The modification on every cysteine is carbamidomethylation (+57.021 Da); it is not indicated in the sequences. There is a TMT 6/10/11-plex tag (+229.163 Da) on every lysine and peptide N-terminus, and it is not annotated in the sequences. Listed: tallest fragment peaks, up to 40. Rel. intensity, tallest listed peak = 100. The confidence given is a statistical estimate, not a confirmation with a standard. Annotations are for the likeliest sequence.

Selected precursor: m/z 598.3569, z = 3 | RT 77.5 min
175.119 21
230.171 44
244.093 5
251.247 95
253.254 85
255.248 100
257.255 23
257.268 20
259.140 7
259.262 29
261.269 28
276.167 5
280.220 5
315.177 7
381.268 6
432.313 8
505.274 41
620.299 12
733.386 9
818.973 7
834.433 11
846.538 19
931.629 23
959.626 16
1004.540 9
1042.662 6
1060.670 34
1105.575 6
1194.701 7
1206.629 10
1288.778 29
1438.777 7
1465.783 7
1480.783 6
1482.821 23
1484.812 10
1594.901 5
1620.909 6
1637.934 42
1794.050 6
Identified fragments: 175.119 y1 +R | 276.167 y2 +T | 505.274 y4 +QT | 620.299 y5 +D | 733.386 y6 +I | 834.433 y7 +T | 1004.540 y9 +GL | 1105.575 y10 +T | 1206.629 y11 +T | 846.538 b4 | 959.626 b5 +L | 1060.670 b6 +T | 1288.778 b8 +ID | 259.140 y2-NH3 | 1042.662 b6-H2O | 931.629 a5 | 230.171 cleaved tag
Proposed sequence: KTTGLTIDQTTR, high, 99%
Formula: C71[13C]8H139N19[15N]2O25

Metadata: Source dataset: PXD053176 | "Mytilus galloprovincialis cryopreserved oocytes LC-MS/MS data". Sample species: Mytilus galloprovincialis. Conditions of this sample: material: oocytes; multiplexed conditions: seawater control, DMSO 1.5 M, ethylene glycol 1.5 M, each cryoprotectant with flash freezing or monitored slow freezing; fraction: 6. Digestion: trypsin. Which instrument? LTQ Orbitrap Elite.